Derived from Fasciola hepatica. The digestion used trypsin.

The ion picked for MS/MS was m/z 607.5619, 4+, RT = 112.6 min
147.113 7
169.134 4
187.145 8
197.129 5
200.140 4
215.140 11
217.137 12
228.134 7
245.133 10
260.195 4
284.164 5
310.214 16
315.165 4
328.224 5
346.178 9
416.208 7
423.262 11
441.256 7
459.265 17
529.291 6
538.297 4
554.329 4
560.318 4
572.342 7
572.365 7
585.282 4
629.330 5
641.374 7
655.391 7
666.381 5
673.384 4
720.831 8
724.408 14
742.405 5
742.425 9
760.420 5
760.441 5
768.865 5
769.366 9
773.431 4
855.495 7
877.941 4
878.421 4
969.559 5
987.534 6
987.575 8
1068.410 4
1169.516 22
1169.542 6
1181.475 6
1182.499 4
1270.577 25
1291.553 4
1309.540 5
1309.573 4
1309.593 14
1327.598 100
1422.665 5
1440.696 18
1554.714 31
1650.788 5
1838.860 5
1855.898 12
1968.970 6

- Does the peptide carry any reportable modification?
  Yes. The peptide carries the following: carbamidomethylation on C16.

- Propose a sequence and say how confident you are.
  ITIMITSLNLGTGGNC(cam)DKDYIK
Estimated probability: 99%

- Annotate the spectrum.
  147.113 (y1) | 187.145 (a2) | 197.129 (b2-H2O) | 200.140 (int. LN-CO) | 215.140 (b2) | 217.137 (int. IM-CO) | 228.134 (int. LN) | 245.133 (int. IM) | 260.195 (y2) | 310.214 (b3-H2O) | 315.165 (int. SLN) | 328.224 (b3) | 346.178 (int. TIM) | 423.262 (y3) | 441.256 (b4-H2O) | 459.265 (b4) | 538.297 (y4) | 554.329 (b5-H2O) | 572.342 (b5) | 655.391 (b6-H2O) | 666.381 (y5) | 673.384 (b6) | 720.831 (y13++) | 742.425 (b7-H2O) | 760.420 (b7) | 768.865 (y14-H2O++) | 769.366 (y14-NH3++) | 855.495 (b8-H2O) | 969.559 (b9-H2O) | 1169.516 (y10) | 1270.577 (y11) | 1309.593 (y12-H2O) | 1327.598 (y12) | 1422.665 (y13-H2O) | 1440.696 (y13) | 1554.714 (y14) | 1650.788 (y15-NH3) | 1838.860 (y17-NH3) | 1855.898 (y17) | 1968.970 (y18)

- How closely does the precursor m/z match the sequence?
  Using the theoretical m/z of 607.5619, one obtains an error of 0.0 ppm.

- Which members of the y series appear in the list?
  y1, y2, y3, y4, y5, y10, y11, y12, y13, y14, y17 and y18.